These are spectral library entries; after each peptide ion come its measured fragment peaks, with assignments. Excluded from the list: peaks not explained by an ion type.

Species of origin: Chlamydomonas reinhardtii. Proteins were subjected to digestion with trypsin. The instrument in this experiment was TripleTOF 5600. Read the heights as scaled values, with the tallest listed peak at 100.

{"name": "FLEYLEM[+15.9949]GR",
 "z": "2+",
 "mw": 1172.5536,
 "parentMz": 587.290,
 "msms": [[120.081,22,"Imm-F"],[175.116,11,"y1"],[232.136,11,"y2"],[233.163,100,"a2"],[261.159,44,"b2"],[508.221,22,"y4"],[557.304,67,"y5-CH4SO"],[621.308,67,"y5"],[720.372,44,"y6-CH4SO"],[784.371,22,"y6"],[913.410,22,"y7"]]}
Chance of being right: 0.99

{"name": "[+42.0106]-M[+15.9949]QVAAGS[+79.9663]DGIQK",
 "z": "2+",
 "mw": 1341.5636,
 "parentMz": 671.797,
 "msms": [[190.055,55,"b1"],[318.113,100,"b2"],[389.189,45,"a3"],[417.177,73,"b3"],[445.276,36,"y4"],[488.211,27,"b4"],[686.348,55,"y7-H3PO4"],[757.386,73,"y8-H3PO4"],[828.423,82,"y9-H3PO4"],[926.395,45,"y9"],[927.497,27,"y10-H3PO4"]]}
Chance of being right: 0.99